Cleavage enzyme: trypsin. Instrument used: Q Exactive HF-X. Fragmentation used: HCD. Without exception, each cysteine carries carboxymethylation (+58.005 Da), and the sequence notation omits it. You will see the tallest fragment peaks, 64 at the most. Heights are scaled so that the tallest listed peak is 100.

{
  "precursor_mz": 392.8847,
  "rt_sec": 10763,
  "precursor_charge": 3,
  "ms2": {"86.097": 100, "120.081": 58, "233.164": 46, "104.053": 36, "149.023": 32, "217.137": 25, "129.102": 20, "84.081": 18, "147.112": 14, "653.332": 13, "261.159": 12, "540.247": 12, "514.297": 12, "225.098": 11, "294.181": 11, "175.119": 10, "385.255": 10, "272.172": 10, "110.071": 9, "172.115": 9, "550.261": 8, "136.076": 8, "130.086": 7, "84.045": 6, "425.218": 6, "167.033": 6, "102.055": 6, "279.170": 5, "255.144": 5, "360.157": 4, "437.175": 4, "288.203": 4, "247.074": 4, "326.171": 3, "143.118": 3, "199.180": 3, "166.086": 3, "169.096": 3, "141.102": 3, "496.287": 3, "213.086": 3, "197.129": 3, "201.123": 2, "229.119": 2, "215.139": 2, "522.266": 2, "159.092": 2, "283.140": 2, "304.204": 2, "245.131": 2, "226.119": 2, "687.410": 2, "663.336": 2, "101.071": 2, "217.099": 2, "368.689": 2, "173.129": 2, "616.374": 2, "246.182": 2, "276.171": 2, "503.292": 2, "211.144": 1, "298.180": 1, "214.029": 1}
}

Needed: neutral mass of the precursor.
Evaluating 3 × (m/z − 1.00728) gives 1175.632 Da.

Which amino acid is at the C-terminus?
Arginine, symbol R.

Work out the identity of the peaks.
84.045 [imm. E-H2O] | 86.097 [imm. L/I] | 102.055 [imm. E] | 110.071 [imm. H] | 175.119 [y(1)] | 225.098 [b(2)] | 255.144 [y(2)-NH3] | 272.172 [y(2)] | 326.171 [PDL internal] | 385.255 [y(3)] | 437.175 [b(4)] | 496.287 [y(4)-H2O] | 514.297 [y(4)] | 522.266 [a(5)] | 550.261 [b(5)]

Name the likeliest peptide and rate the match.
1. SHPDLLELPR [firm]